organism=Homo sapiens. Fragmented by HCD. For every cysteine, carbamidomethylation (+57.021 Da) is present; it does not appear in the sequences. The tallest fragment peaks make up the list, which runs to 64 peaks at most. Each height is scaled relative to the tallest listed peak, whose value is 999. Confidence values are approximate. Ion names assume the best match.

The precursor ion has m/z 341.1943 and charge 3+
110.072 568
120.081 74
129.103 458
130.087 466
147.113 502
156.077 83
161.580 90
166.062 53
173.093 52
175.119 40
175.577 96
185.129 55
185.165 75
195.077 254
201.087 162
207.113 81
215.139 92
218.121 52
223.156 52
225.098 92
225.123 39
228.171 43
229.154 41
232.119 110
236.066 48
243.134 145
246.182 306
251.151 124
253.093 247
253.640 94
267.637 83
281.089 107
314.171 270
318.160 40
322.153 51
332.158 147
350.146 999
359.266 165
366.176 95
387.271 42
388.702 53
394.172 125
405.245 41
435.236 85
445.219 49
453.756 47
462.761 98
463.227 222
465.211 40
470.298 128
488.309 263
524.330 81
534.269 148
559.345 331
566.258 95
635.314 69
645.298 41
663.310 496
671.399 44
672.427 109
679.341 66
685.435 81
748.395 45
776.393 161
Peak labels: {"y1": 147.113, "y2": 246.182, "y3": 359.266, "y4": 488.309, "y5": 559.345, "y6": 672.427, "y7(2+)": 405.245, "y8(2+)": 462.761, "b3": 350.146, "b3(2+)": 175.577, "b4": 463.227, "b4(2+)": 232.119, "b5": 534.269, "b5(2+)": 267.637, "b6": 663.310, "b6(2+)": 332.158, "b7": 776.393, "b7(2+)": 388.702, "y1-H2O": 129.103, "y1-NH3": 130.087, "y2-H2O": 228.171, "y2-NH3": 229.154, "y4-H2O": 470.298, "y8-H2O(2+)": 453.756, "b2-H2O": 195.077, "b4-H2O": 445.219, "b6-H2O": 645.298, "a3": 322.153, "a4": 435.236, "a6": 635.314, "a7": 748.395, "internal-AE-CO": 173.093, "internal-LA": 185.129, "internal-AE": 201.087, "internal-EL-CO": 215.139, "internal-HL-CO": 223.156, "internal-DH-CO": 225.098, "internal-EL-H2O": 225.123, "internal-EL": 243.134, "internal-HL": 251.151, "internal-DH": 253.093, "internal-LAE": 314.171, "internal-DHL": 366.176, "imm(H)": 110.072}
Hits:
* PDHLAELVK (0.99)
Modified residues: none | Formula: C46H76N12O14 | Theoretical neutral mass: 1020.5604 Da | Mass error: +0.7 ppm | Share of listed intensity explained: 85% | Bond coverage: 8 of 8 | Protein match: Unconventional myosin-VI (MYO6, Q9UM54) | Residues: 774-782 | Precursor neutral mass: 1020.561 Da